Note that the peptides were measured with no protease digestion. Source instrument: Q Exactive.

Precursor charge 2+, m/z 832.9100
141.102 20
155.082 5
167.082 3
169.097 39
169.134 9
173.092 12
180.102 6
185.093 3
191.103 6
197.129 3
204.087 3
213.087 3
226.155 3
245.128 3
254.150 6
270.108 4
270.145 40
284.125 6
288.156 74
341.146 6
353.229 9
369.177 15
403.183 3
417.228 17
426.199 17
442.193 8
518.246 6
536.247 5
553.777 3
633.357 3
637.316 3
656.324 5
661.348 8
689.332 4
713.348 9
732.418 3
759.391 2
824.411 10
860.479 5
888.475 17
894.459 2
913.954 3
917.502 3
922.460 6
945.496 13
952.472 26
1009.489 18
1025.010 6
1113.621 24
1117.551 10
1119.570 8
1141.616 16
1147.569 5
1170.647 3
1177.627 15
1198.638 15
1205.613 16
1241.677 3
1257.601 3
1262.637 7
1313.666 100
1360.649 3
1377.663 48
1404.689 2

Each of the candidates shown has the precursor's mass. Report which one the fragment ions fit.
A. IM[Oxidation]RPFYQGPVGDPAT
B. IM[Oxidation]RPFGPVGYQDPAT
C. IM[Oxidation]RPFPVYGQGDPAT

IM[Oxidation]RPFYQGPVGDPAT, option A.

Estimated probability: 99%
Fragment annotation: {"141.102": "int PA-CO", "155.082": "int GP", "169.097": "int PA", "173.092": "y2-H2O+", "185.093": "int DP-CO", "191.103": "y2+", "197.129": "b2-CH4SO+", "213.087": "int DP", "245.128": "int PF", "254.150": "int GPV", "270.108": "int GDP", "270.145": "y3-H2O+", "284.125": "int DPA", "288.156": "y3+", "341.146": "int GDPA", "353.229": "b3-CH4SO+", "369.177": "int PVGD", "403.183": "y4+", "417.228": "b3+", "442.193": "y5-H2O+", "536.247": "int PFYQ", "553.777": "b9++", "633.357": "a5+", "656.324": "y7+", "661.348": "b5+", "689.332": "b12++", "713.348": "y8+", "824.411": "b6+", "888.475": "b7-CH4SO+", "945.496": "b8-CH4SO+", "952.472": "b7+", "1009.489": "b8+", "1141.616": "b10-CH4SO+", "1177.627": "a10+", "1198.638": "b11-CH4SO+", "1205.613": "b10+", "1262.637": "b11+", "1313.666": "b12-CH4SO+", "1360.649": "b12-NH3+", "1377.663": "b12+", "1404.689": "y13+"}